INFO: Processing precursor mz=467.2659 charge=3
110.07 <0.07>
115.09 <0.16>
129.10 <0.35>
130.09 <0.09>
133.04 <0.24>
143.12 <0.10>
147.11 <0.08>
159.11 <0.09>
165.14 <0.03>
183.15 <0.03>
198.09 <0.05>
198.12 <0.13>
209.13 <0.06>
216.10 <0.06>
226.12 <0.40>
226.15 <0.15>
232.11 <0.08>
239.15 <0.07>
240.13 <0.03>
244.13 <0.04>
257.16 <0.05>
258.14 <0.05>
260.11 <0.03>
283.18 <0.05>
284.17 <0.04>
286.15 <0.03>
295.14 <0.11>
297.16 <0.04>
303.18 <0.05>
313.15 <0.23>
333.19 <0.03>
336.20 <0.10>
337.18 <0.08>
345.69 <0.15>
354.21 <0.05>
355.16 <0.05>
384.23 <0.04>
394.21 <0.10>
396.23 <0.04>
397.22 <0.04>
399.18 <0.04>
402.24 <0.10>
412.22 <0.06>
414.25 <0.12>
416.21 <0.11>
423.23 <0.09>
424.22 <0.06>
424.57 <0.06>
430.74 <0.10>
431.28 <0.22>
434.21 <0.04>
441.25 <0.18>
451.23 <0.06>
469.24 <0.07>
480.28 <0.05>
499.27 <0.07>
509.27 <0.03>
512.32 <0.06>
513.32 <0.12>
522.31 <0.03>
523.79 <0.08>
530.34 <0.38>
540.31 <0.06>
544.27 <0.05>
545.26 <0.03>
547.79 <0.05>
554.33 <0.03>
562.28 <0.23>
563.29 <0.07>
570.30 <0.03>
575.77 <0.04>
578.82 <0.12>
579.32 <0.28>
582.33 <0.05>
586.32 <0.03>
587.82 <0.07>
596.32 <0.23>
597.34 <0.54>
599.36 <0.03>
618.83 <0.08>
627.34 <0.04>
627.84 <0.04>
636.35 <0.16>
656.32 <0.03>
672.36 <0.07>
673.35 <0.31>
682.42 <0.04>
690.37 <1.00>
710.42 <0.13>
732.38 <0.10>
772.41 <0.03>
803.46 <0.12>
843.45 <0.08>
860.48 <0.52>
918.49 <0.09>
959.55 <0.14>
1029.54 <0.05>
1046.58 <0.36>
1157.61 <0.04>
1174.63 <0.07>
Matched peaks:
ion	m/z
y1	147.11
y3	431.28
y4	530.34
y5	690.37
y5^2	345.69
y6	803.46
y7	860.48
y7^2	430.74
y8	959.55
y8^2	480.28
y9	1046.58
y9^2	523.79
y10	1174.63
y10^2	587.82
y11^2	636.35
y11^3	424.57
b2	226.15
b3	354.21
b4	441.25
b5	540.31
b6	597.34
b7	710.42
b11^2	627.34
y1-H2O	129.10
y1-NH3	130.09
y2-NH3	258.14
y3-NH3	414.25
y4-NH3	513.32
y4-NH3^2	257.16
y5-NH3	673.35
y5-NH3^2	337.18
y7-NH3	843.45
y9-NH3	1029.54
y10-NH3	1157.61
y10-H2O^2	578.82
y11-NH3^2	627.84
b2-NH3	209.13
b3-H2O	336.20
b4-H2O	423.23
b4-NH3	424.22
b5-H2O	522.31
b11-NH3^2	618.83
a7	682.42
internal-QS-H2O	198.09
internal-PQ-CO	198.12
internal-QS	216.10
internal-PQ	226.12
internal-C(cam)V-CO	232.11
internal-SVG	244.13
internal-C(cam)V	260.11
internal-PQS-H2O	295.14
internal-PQS	313.15
internal-PQSV	412.22
internal-C(cam)VR	416.21
internal-PQSVG	469.24
internal-C(cam)VRQ	544.27
internal-PQSVGI	582.33
imm(C(cam))	133.04
Sequences that fit: {"KPQSVGIC(cam)VRQK": 0.99}
Mods: carbamidomethylation on C8 | Monoisotopic mass: 1398.7766 Da | Mass error: -0.5 ppm | Share of listed intensity explained: 74% | Precursor neutral mass: 1398.776 Da | Order not fixed by the main ion series: R10-Q11

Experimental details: Conditions of this sample: run type: standard. Peptide fragmentation: HCD. Material: synthetic peptides.